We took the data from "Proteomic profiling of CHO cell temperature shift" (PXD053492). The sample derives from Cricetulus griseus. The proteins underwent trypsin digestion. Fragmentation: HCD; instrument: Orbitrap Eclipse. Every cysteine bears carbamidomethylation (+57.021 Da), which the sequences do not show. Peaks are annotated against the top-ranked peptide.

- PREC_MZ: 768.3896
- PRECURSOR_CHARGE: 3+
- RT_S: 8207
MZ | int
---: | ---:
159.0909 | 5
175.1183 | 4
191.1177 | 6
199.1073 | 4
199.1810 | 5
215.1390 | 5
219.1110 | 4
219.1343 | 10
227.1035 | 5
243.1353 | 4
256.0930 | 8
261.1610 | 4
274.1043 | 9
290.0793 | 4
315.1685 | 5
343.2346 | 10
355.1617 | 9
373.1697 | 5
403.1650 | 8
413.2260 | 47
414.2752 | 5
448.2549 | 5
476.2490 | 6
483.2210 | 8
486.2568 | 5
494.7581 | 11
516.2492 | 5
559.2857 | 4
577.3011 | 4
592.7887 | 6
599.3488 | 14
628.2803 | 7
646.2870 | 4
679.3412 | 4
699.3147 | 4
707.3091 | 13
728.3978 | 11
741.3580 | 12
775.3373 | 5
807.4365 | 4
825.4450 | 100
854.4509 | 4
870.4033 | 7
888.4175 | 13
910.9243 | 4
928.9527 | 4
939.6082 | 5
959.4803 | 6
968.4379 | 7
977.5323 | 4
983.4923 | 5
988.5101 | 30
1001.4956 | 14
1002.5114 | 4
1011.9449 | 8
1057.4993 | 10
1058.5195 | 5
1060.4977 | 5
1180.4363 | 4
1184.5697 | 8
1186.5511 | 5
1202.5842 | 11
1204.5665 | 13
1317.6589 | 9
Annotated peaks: 343.2346 = y3 +PVK | 414.2752 = y4 +A | 599.3488 = y6 +GQ | 728.3978 = y7 +E | 825.4450 = y8 +P | 413.2260 = y8^2 | 988.5101 = y9 +Y | 494.7581 = y9^2 | 274.1043 = b3 +DGT | 373.1697 = b4 +V | 486.2568 = b5 +L | 646.2870 = b6 +C | 775.3373 = b7 +E | 888.4175 = b8 +L | 1001.4956 = b9 +I | 1202.5842 = b11 +NS | 807.4365 = y8-H2O | 256.0930 = b3-H2O | 355.1617 = b4-H2O | 628.2803 = b6-H2O | 870.4033 = b8-H2O | 983.4923 = b9-H2O | 1184.5697 = b11-H2O | 199.1073 = int PE-CO | 215.1390 = int EL-CO | 227.1035 = int PE | 243.1353 = int EL | 290.0793 = int CE | 315.1685 = int INS | 403.1650 = int LCE | 483.2210 = int PEGQA | 516.2492 = int LCEL
Top hit: DGTVLCELINSLYPEGQAPVK
Match confidence: high
PTMs: only the fixed ones; Molecular formula: C101H163N25O34S; Theoretical neutral mass: 2302.1515 Da; Precursor error: -2.0 ppm; Share of listed intensity explained: 67%; Bond coverage: 14 of 20; Precursor neutral mass: 2302.147 Da; Order not shown by the fragments: D1-T3, N10-S11, G16-Q17, P19-K21